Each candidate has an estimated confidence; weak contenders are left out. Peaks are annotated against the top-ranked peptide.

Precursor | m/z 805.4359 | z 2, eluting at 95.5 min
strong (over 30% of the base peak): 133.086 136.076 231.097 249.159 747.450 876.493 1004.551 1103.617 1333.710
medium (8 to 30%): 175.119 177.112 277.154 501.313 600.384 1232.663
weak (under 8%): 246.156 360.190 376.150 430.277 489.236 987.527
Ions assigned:
mz,ion
175.12,y1 +R
246.16,y2 +A
430.28,y4 +AI
501.31,y5 +A
600.38,y6 +V
747.45,y7 +F
876.49,y8 +E
1004.55,y9 +Q
1103.62,y10 +V
1232.66,y11 +E
1333.71,y12 +T
277.15,b2 +IY
987.53,y9-NH3
360.19,b3-H2O
489.24,b4-H2O
249.16,a2
231.10,internal-TE
136.08,imm Y
Top candidate: IYTEVQEFVAAIAR
Probability: 99%
Alternatives: n/a
Modifications: none | Precursor mass error: +3.8 ppm | Explained intensity: 88% | Cleavages seen: 11 of 13 | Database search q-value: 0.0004 | Order not shown by the fragments: I1-Y2, A11-I12

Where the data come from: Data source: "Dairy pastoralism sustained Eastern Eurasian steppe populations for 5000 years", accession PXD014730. Recorded for this sample: organism: Homo sapiens (ancient); material: dental calculus; extract: demineralized, SP3 protein extraction. Enzyme: trypsin. Tandem mass spectra were obtained on Q Exactive.